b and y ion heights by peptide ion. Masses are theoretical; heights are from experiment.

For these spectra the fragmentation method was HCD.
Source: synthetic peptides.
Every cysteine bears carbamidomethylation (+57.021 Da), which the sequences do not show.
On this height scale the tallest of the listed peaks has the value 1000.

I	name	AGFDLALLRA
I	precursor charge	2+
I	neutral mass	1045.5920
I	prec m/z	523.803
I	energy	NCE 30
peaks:
129.066 | 50 "b2"
246.156 | 120 "y2"
276.134 | 100 "b3"
328.726 | 20 "y6^2"
359.240 | 210 "y3"
391.161 | 290 "b4"
472.324 | 490 "y4"
479.279 | 20 "b9^2"
504.245 | 60 "b5"
543.361 | 1000 "y5"
575.282 | 50 "b6"
656.445 | 480 "y6"
688.366 | 20 "b7"
771.472 | 650 "y7"
801.451 | 20 "b8"
918.541 | 70 "y8"
975.562 | 100 "y9"

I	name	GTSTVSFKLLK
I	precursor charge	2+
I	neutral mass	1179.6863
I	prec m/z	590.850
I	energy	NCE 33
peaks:
147.113 | 240 "y1"
159.076 | 240 "b2"
246.108 | 10 "b3"
260.197 | 120 "y2"
347.156 | 40 "b4"
368.242 | 30 "y6^2"
373.281 | 150 "y3"
417.776 | 90 "y7^2"
446.225 | 10 "b5"
468.300 | 80 "y8^2"
501.376 | 120 "y4"
511.816 | 190 "y9^2"
562.340 | 50 "y10^2"
648.444 | 180 "y5"
680.325 | 10 "b7"
735.476 | 1000 "y6"
808.420 | 20 "b8"
834.545 | 490 "y7"
921.504 | 110 "b9"
935.592 | 270 "y8"
1022.624 | 350 "y9"
1034.588 | 40 "b10"

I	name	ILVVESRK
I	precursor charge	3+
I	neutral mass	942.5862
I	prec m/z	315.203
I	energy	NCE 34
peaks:
147.113 | 310 "y1"
227.175 | 70 "b2"
303.214 | 20 "y2"
309.682 | 70 "y5^2"
390.246 | 470 "y3"
519.289 | 780 "y4"
618.357 | 1000 "y5"
717.425 | 170 "y6"

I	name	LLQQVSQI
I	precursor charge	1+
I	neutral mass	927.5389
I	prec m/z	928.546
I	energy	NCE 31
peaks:
227.175 | 342 "b2"
260.160 | 122 "y2"
347.193 | 159 "y3"
355.234 | 878 "b3"
446.261 | 49 "y4"
483.293 | 1000 "b4"
574.320 | 85 "y5"
582.361 | 549 "b5"
669.393 | 98 "b6"
702.378 | 61 "y6"
797.452 | 61 "b7"

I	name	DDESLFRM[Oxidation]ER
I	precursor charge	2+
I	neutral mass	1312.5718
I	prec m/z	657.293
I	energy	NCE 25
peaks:
175.119 | 120 "y1"
231.061 | 40 "b2"
304.162 | 10 "y2"
360.104 | 40 "b3"
447.136 | 30 "b4"
451.197 | 20 "y3"
477.745 | 260 "y7^2"
542.266 | 1000 "y8^2"
560.220 | 10 "b5"
599.780 | 590 "y9^2"
863.389 | 20 "b7"
1139.467 | 100 "b9"

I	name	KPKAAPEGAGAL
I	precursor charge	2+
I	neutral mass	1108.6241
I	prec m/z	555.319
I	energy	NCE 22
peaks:
132.102 | 40 "y1"
203.139 | 40 "y2"
226.155 | 40 "b2"
260.160 | 40 "y3"
331.198 | 10 "y4"
354.250 | 10 "b3"
388.219 | 20 "y5"
425.287 | 10 "b4"
425.743 | 70 "b9^2"
454.253 | 230 "b10^2"
489.772 | 1000 "b11^2"
491.272 | 20 "y11^2"
496.324 | 60 "b5"
614.314 | 50 "y7"
685.352 | 10 "y8"
722.420 | 30 "b7"
779.441 | 10 "b8"
850.478 | 50 "b9"
884.484 | 30 "y10"
907.500 | 40 "b10"
978.537 | 30 "b11"
981.536 | 20 "y11"

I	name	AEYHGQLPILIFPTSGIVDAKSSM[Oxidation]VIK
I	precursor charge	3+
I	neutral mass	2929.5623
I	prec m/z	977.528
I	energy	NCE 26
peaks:
147.113 | 150 "y1"
260.197 | 40 "y2"
440.252 | 40 "y8^2"
448.717 | 200 "b8^2"
501.209 | 230 "b4"
505.259 | 270 "b9^2"
547.300 | 130 "y10^2"
558.231 | 40 "b5"
561.801 | 970 "b10^2"
618.343 | 650 "b11^2"
632.352 | 50 "y12^2"
675.869 | 120 "y13^2"
680.365 | 120 "y6"
686.289 | 280 "b6"
691.877 | 170 "b12^2"
774.919 | 1000 "y15^2"
799.373 | 860 "b7"
808.460 | 40 "y7"
848.453 | 610 "y16^2"
879.497 | 180 "y8"
904.995 | 60 "y17^2"
961.537 | 50 "y18^2"
994.524 | 290 "y9"
1009.510 | 450 "b9"
1066.605 | 710 "y20^2"
1093.592 | 290 "y10"
1122.594 | 730 "b10"
1123.147 | 70 "y21^2"
1215.688 | 230 "y23^2"
1235.678 | 670 "b11"
1263.698 | 190 "y12"
1350.730 | 70 "y13"
1382.747 | 670 "b12"
1451.777 | 150 "y14"
1548.830 | 870 "y15"
1695.899 | 190 "y16"

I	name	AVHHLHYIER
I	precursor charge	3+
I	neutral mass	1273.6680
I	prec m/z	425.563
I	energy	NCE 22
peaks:
171.113 | 90 "b2"
175.119 | 50 "y1"
290.658 | 40 "y4^2"
304.162 | 40 "y2"
308.172 | 90 "b3"
348.190 | 200 "b6^2"
359.188 | 120 "y5^2"
415.730 | 130 "y6^2"
417.246 | 150 "y3"
429.722 | 90 "b7^2"
445.231 | 40 "b4"
484.259 | 380 "y7^2"
550.785 | 20 "b9^2"
552.789 | 1000 "y8^2"
558.315 | 50 "b5"
580.309 | 310 "y4"
602.323 | 40 "y9^2"
695.374 | 40 "b6"
717.368 | 70 "y5"
830.452 | 70 "y6"

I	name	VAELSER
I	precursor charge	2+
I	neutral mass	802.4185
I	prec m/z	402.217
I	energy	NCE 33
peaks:
171.113 | 350 "b2"
175.119 | 230 "y1"
300.155 | 60 "b3"
304.162 | 60 "y2"
391.194 | 320 "y3"
504.278 | 580 "y4"
633.320 | 950 "y5"
704.357 | 1000 "y6"

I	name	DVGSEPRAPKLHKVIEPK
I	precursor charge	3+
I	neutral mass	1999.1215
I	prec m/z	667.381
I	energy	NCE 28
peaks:
147.113 | 100 "y1"
187.108 | 570 "y3^2"
215.103 | 150 "b2"
244.166 | 850 "y2"
272.124 | 50 "b3"
359.156 | 20 "b4"
373.208 | 20 "y3"
425.761 | 130 "y7^2"
482.303 | 70 "y8^2"
486.292 | 40 "y4"
488.199 | 20 "b5"
575.814 | 50 "b11^2"
644.344 | 230 "b12^2"
708.391 | 190 "b13^2"
713.456 | 130 "y6"
756.972 | 220 "y13^2"
757.926 | 80 "b14^2"
812.390 | 30 "b8"
814.468 | 100 "b15^2"
821.494 | 130 "y14^2"
850.515 | 70 "y7"
865.010 | 100 "y15^2"
878.989 | 1000 "b16^2"
893.520 | 730 "y16^2"
927.515 | 40 "b17^2"
963.599 | 20 "y8"
1037.537 | 60 "b10"
1150.621 | 50 "b11"
1287.680 | 10 "b12"